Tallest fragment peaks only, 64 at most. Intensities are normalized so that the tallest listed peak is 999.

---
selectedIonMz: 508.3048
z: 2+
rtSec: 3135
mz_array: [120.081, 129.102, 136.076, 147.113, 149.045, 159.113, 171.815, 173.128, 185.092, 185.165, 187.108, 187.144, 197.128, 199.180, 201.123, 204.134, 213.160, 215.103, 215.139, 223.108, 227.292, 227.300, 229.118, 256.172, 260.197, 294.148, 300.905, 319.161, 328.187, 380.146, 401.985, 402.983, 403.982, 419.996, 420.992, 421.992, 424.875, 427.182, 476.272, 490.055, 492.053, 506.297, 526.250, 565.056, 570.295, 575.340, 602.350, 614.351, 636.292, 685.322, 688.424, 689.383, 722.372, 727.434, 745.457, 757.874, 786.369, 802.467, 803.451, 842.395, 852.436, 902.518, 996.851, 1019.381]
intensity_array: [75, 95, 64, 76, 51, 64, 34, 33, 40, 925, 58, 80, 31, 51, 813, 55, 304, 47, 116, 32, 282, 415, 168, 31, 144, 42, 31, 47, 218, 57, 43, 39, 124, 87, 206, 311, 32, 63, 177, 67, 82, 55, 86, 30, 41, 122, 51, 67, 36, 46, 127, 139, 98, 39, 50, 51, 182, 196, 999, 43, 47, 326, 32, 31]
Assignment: IVDLVSELK
Confidence: confident
Could also be: n/a
Calculated monoisotopic mass: 1014.5961 Da
Mass error: -1.0 ppm
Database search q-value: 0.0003
Protein match: Kallistatin (SERPINA4, P29622)
Residues: 194-202
Species: Homo sapiens
Neutral mass: 1014.595 Da
Order taken from the database: S6-E7
Annotated peaks: 129.10 = y1-H2O+ | 147.11 = y1+ | 185.17 = a2+ | 213.16 = b2+ | 260.20 = y2+ | 328.19 = b3+ | 476.27 = y4+ | 575.34 = y5+ | 688.42 = y6+ | 803.45 = y7+ | 902.52 = y8+
Probably co-isolated: LTLSALVDGK/2 at m/z 508.80, with 204.13 = y2+ | 215.14 = b2+ | 319.16 = y3+ | 602.35 = y6+ | 689.38 = y7+ | 802.47 = y8+

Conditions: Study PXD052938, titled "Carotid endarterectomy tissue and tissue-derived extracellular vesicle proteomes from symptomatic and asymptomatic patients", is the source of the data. Source organism: Homo sapiens. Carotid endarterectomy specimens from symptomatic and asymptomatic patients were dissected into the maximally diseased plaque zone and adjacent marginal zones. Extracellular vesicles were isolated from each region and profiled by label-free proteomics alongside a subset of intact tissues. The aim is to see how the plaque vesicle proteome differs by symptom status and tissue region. The peptides result from digestion with trypsin. Fragmentation: HCD; instrument: Orbitrap Exploris 480.